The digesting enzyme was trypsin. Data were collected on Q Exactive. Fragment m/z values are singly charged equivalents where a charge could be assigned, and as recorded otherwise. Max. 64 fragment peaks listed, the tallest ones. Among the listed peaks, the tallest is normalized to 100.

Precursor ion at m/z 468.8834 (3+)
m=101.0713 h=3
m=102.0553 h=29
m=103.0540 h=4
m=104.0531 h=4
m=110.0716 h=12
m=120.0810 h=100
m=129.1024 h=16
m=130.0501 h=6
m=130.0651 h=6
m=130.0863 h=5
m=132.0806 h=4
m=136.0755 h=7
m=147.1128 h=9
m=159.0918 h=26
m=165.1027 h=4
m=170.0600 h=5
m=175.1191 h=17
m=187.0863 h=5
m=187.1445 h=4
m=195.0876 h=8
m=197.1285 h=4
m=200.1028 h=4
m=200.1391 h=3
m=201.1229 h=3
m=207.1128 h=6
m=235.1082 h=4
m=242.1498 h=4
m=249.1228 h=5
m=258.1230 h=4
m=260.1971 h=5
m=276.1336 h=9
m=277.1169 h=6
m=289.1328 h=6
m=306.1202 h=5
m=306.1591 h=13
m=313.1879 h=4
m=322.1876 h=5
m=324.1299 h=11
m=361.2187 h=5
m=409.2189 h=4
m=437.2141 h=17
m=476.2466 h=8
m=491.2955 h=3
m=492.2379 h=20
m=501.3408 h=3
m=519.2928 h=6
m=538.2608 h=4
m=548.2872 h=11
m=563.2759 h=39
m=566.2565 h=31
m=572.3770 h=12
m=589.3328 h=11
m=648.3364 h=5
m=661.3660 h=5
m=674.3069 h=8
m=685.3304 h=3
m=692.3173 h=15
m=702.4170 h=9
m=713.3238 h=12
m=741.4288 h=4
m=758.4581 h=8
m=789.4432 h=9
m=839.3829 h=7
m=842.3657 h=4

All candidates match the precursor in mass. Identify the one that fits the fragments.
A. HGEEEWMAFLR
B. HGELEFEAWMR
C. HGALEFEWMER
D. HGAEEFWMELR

Chosen: B (HGELEFEAWMR).

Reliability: 99%
Peak annotations:
Imm-E 102.0553
Imm-M 104.0531
Imm-H 110.0716
Imm-F 120.0810
Imm-W 159.0918
y1 175.1191
b2 195.0876
internal EF-CO 249.1228
internal AW 258.1230
internal EF 277.1169
y2-NH3 289.1328
b3-H2O 306.1202
y2 306.1591
b3 324.1299
a4 409.2189
b4 437.2141
y3 492.2379
a5 538.2608
y4 563.2759
b5 566.2565
y5-H2O 674.3069
a6 685.3304
y5 692.3173
b6 713.3238
y6 839.3829
b7 842.3657